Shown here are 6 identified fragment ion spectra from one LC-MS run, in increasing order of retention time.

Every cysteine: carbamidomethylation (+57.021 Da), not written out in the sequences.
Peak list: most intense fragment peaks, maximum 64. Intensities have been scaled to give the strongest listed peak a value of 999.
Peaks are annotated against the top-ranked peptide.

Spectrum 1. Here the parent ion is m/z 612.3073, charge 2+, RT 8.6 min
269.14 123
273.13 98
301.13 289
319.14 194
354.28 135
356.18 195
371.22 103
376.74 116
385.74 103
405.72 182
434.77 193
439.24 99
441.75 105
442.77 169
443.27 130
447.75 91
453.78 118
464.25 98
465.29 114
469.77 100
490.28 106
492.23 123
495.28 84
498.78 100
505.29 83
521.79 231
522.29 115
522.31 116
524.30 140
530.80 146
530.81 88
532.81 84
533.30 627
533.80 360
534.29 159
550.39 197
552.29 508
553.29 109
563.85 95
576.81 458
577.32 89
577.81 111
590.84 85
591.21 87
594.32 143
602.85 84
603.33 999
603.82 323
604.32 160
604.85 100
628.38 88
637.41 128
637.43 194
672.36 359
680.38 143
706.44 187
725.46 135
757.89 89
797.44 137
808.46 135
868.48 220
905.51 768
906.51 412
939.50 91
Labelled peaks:
mz,ion
269.14,y2 +SY
356.18,y3 +S
552.29,y5 +PV
680.38,y6 +K
808.46,y7 +K
905.51,y8 +P
533.30,y9++ +C
576.81,y10++ +S
319.14,b3 +ASC
672.36,b6 +PKK
868.48,b8 +PV
301.13,b3-H2O
603.33,precursor-H2O++
553.29,y5 13C
906.51,y8 13C
Ranked matches:
#1 ASCPKKPVSSY - 0.99
Chemical formula: C53H86N14O17S

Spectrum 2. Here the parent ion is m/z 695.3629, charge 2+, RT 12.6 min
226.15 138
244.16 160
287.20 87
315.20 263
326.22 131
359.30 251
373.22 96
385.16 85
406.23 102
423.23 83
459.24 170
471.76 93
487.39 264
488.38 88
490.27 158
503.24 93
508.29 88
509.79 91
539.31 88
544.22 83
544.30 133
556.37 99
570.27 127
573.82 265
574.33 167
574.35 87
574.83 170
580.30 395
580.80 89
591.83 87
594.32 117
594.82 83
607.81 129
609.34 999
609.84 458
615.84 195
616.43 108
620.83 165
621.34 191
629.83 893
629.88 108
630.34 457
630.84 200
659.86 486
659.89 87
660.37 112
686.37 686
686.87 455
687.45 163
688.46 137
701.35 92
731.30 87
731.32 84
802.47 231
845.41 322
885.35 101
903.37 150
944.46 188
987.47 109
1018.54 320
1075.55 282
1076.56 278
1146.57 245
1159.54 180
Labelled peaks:
mz,ion
359.30,y3 +KVL
487.39,y4 +K
616.43,y5 +E
687.45,y6 +A
802.47,y7 +D
1018.54,y9 +SE
509.79,y9++
1075.55,y10 +G
1146.57,y11 +A
573.82,y11++
609.34,y12++ +A
659.86,y13++ +T
244.16,b3 +ATA
315.20,b4 +A
459.24,b6 +GS
903.37,b10
1159.54,b12 +KK
580.30,b12++
629.83,b13++ +V
226.15,b3-H2O
570.27,b7-H2O
885.35,b10-H2O
287.20,a4
686.37,precursor-H2O++
488.38,y4 13C
Ranked matches:
#1 ATAAGSEDAEKKVL - 0.99
Chemical formula: C58H100N16O23

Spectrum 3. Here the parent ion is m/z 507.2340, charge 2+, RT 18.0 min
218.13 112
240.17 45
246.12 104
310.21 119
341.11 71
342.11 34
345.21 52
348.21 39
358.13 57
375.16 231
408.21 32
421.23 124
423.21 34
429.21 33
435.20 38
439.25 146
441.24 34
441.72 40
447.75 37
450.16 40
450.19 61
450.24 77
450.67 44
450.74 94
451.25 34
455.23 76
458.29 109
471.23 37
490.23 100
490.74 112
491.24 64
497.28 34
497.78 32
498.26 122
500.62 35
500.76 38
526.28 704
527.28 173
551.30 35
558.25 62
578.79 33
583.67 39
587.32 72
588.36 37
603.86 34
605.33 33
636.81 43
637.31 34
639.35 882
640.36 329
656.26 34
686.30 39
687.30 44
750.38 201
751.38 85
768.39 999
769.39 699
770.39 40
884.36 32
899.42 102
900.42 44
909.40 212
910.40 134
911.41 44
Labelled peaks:
mz,ion
310.21,y2 +KY
439.25,y3 +E
526.28,y4 +S
639.35,y5 +L
768.39,y6 +E
899.42,y7 +M
450.24,y7++
246.12,b2 +NM
375.16,b3 +E
421.23,y3-H2O
750.38,y6-H2O
358.13,b3-NH3
471.23,b4-NH3
558.25,b5-NH3
686.30,b6-H2O
687.30,b6-NH3
218.13,a2
498.26,precursor-H2O++
527.28,y4 13C
640.36,y5 13C
900.42,y7 13C
Ranked matches:
#1 NMELSEKY - 0.99
Chemical formula: C43H68N10O16S

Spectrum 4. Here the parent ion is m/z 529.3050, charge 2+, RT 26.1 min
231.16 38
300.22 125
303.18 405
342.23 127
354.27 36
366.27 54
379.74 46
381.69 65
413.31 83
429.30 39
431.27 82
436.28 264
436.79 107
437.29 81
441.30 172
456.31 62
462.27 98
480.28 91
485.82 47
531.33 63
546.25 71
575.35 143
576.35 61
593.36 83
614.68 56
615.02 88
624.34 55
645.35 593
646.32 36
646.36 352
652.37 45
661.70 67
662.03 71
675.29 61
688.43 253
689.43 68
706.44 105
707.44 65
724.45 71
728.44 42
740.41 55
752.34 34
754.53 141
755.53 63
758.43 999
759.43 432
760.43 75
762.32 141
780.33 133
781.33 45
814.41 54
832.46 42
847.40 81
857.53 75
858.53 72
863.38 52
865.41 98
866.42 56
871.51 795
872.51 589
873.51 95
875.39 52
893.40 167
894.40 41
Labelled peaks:
mz,ion
303.18,y2 +HF
431.27,y3 +K
645.35,y5 +DV
758.43,y6 +L
379.74,y6++
871.51,y7 +L
436.28,y7++
485.82,y8++ +V
300.22,b3 +SVL
413.31,b4 +L
740.41,y6-H2O
646.32,y5 13C
759.43,y6 13C
Ranked matches:
#1 SVLLDVKHF - 0.99
Chemical formula: C50H80N12O13

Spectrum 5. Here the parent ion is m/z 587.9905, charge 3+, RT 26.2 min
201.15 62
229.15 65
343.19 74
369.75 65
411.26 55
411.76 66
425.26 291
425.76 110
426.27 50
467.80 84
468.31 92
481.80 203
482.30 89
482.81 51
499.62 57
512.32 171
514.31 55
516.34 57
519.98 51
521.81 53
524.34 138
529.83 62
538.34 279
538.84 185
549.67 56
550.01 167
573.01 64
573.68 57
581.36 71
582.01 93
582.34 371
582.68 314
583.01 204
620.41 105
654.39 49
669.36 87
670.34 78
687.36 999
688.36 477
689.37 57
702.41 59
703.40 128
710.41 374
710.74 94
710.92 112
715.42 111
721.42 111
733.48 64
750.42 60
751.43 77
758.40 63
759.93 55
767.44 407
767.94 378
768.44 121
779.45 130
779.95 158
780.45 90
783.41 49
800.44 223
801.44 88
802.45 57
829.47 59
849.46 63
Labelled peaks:
mz,ion
687.36,y5
800.44,y6 +L
710.41,y11++
767.44,y12++ +N
550.01,y13+++ +L
229.15,b2 +DL
343.19,b3 +N
721.42,b6 +LKH
849.46,b7 +Q
425.26,b7++
481.80,b8++ +I
538.34,b9++ +L
715.42,b12++ +PKE
779.45,b13++ +Q
669.36,y5-H2O
783.41,y6-NH3
703.40,b6-H2O
201.15,a2
512.32,y12+++ or y8-H2O++
582.34,precursor-H2O+++
688.36,y5 13C
801.44,y6 13C
Ranked matches:
#1 DLNLKHQILPKEQW - 0.99
Chemical formula: C81H128N22O22

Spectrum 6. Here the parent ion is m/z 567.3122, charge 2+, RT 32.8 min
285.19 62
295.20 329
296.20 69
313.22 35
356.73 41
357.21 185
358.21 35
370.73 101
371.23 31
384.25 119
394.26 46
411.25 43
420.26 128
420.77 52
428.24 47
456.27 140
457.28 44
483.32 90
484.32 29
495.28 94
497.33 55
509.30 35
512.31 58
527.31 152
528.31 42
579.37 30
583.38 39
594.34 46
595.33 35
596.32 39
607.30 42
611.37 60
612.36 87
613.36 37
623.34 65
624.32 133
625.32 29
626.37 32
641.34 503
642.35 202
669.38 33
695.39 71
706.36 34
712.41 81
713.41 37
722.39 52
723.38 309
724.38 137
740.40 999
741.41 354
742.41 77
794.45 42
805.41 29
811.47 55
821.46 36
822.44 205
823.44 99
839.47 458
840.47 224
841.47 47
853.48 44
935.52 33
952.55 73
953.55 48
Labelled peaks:
mz,ion
295.20,y2 +LY
394.26,y3 +V
607.30,y5 +NV
357.21,b3 +VEQ
456.27,b4 +V
527.31,b5 +A
641.34,b6 +N
740.40,b7 +V
839.47,b8 +V
952.55,b9 +L
509.30,b5-H2O
623.34,b6-H2O
624.32,b6-NH3
722.39,b7-H2O
723.38,b7-NH3
821.46,b8-H2O
822.44,b8-NH3
935.52,b9-NH3
428.24,a4
712.41,a7
811.47,a8
358.21,b3 13C
457.28,b4 13C
528.31,b5 13C
625.32,b6-NH3 13C
642.35,b6 13C
724.38,b7-NH3 13C
741.41,b7 13C
823.44,b8-NH3 13C
840.47,b8 13C
953.55,b9 13C
Ranked matches:
#1 VEQVANVVLY - 0.99
Chemical formula: C52H84N12O16

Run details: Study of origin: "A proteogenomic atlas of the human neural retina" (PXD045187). Organism(s): Homo sapiens. Proteogenomic atlas of the healthy human neural retina, combining long-read RNA sequencing, whole-genome sequencing and shotgun proteomics to find novel transcript and protein isoforms. Neural retina from three donors without visual impairment was digested with several proteases to maximise coverage and searched against a custom database of predicted novel open reading frames. Retina homogenised, reduced/alkylated, in-solution digestion with trypsin, chymotrypsin or LysC+AspN; Evosep One C18 (30 samples/day), timsTOF Pro 2, positive mode dda-PASEF. Recorded for this sample: material: neural retina; clinical group: healthy (no visual impairment). Protease used: chymotrypsin. The peptides were measured on timsTOF Pro 2. Fragment m/z values are accurate only to about 0.5.